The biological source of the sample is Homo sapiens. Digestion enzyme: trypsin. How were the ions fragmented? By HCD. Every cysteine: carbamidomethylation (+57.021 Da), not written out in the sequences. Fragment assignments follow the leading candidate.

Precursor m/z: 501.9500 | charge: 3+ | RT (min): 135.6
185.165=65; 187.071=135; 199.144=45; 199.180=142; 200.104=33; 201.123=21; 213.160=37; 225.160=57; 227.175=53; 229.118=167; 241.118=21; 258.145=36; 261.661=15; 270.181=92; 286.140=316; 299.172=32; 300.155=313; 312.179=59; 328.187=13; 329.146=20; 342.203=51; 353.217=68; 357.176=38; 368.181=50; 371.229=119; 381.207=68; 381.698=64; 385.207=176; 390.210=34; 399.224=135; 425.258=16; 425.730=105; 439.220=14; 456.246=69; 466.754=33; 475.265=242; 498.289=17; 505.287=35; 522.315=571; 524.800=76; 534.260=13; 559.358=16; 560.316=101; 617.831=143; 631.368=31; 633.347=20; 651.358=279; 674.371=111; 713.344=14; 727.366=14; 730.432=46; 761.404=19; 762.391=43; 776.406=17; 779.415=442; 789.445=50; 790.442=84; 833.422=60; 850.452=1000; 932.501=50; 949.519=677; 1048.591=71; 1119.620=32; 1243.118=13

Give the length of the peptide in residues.
Length: 13 residues.

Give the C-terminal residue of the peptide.
Arginine [R].

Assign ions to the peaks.
DA internal = 187.071, VV internal = 199.144, AQ internal = 200.104, LD-28 internal = 201.123, LD internal = 229.118, y4^2+ = 261.661, b2 = 270.181, DAV internal = 286.140, VAQ internal = 299.172, LDA internal = 300.155, y2 = 312.179, AQE internal = 329.146, y6-18^2+ = 381.207, y6-17^2+ = 381.698, b3 = 385.207, y6^2+ = 390.210, LDAV internal = 399.224, y3 = 425.258, y7^2+ = 425.730, b4 = 456.246, y8-17^2+ = 466.754, y8^2+ = 475.265, y4-17 = 505.287, y4 = 522.315, y9^2+ = 524.800, y10^2+ = 560.316, y11^2+ = 617.831, y5-18 = 633.347, y5 = 651.358, y12^2+ = 674.371, y6-18 = 761.404, y6-17 = 762.391, y6 = 779.415, y7-17 = 833.422, y7 = 850.452, y8-17 = 932.501, y8 = 949.519, y9 = 1048.591, y10 = 1119.620

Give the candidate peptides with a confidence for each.
(carb)-ILDAVVAQEPLHR
Probability correct: 99%

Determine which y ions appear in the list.
y2, y3, y4, y5, y6, y7, y8, y9, y10, y11 and y12.

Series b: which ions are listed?
b2, b3 and b4.

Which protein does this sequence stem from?
116 kDa U5 small nuclear ribonucleoprotein component (EFTUD2, Q15029), residues 791 to 803.